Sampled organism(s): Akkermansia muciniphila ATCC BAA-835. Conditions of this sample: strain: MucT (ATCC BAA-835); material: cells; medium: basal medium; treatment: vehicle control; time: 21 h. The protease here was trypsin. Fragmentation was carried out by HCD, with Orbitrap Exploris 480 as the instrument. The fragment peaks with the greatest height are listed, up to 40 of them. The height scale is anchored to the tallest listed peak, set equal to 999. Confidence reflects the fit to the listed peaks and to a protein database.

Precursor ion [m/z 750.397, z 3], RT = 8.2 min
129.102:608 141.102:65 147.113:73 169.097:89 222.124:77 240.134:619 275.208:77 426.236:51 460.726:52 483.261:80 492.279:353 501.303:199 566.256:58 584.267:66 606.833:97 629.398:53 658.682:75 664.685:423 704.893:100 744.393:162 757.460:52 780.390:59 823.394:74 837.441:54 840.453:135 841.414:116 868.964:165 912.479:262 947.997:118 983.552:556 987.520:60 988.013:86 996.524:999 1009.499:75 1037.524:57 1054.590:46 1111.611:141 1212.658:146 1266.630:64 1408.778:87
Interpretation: EKPASGPSSPVTGAPEQKPEKK
Est. probability: 99%
Modifications: none
Monoisotopic mass: 2248.1699 Da
Share of listed intensity explained: 89%
Backbone bonds with an ion: 15 of 21
Taxon: Akkermansia muciniphila
Measured neutral mass: 2248.169 Da
Residues whose order the peaks leave open: E1-K2, P7-S9, P10-V11, P15-E16, P19-E20
Interpreted peaks: y1-H2O 129.102; y1 147.113; b3-H2O^2+ 169.097; b2-H2O 240.134; y2 275.208; b4 426.236; b10-H2O^2+ 460.726; y8^2+ 492.279; y4 501.303; y11^2+ 606.833; y5 629.398; y20^3+ 664.685; y13^2+ 704.893; p-H2O^3+ 744.393; y6 757.460; b9-H2O 823.394; y16^2+ 840.453; y17^2+ 868.964; y18^2+ 912.479; y19^2+ 947.997; y8 983.552; y20-H2O^2+ 987.520; y20-NH3^2+ 988.013; y20^2+ 996.524; b11 1037.524; y9 1054.590; y10 1111.611; y11 1212.658; b14 1266.630; y13 1408.778